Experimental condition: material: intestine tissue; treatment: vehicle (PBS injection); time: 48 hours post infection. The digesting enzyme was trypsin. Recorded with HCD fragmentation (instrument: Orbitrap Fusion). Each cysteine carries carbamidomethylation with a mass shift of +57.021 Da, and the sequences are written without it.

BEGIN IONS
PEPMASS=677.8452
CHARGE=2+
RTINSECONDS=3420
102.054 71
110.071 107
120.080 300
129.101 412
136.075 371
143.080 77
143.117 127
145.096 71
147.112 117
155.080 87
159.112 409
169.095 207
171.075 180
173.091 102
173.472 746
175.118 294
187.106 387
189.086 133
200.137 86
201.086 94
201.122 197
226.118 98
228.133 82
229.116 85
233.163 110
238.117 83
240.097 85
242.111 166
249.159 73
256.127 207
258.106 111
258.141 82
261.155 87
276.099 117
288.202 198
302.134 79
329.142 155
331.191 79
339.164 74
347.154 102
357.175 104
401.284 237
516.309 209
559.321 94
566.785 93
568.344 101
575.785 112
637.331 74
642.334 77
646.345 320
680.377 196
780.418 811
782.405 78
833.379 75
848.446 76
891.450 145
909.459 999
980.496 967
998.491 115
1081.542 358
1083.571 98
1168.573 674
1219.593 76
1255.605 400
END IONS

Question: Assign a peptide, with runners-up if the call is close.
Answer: VSSTAETYDILR
Reliability: confident
Could also be: none

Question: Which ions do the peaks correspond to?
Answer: 102.054: immonium E | 136.075: immonium Y | 145.096: internal-TA-CO | 155.080: internal-TA-H2O | 159.112: a2 | 169.095: b2-H2O | 171.075: internal-ST-H2O | 173.091: internal-TA | 175.118: y1 | 187.106: b2 | 189.086: internal-ST | 201.086: internal-AE | 201.122: internal-DI-CO | 229.116: internal-DI | 256.127: b3-H2O | 288.202: y2 | 302.134: internal-TAE | 347.154: internal-SSTA | 357.175: b4-H2O | 401.284: y3 | 516.309: y4 | 575.785: y10-H2O 2+ | 780.418: y6 | 891.450: y7-H2O | 909.459: y7 | 980.496: y8 | 1081.542: y9 | 1168.573: y10 | 1255.605: y11

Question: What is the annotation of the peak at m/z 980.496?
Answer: At m/z 980.496: y8, corresponding to the last 8 residues (AETYDILR), charge 1+.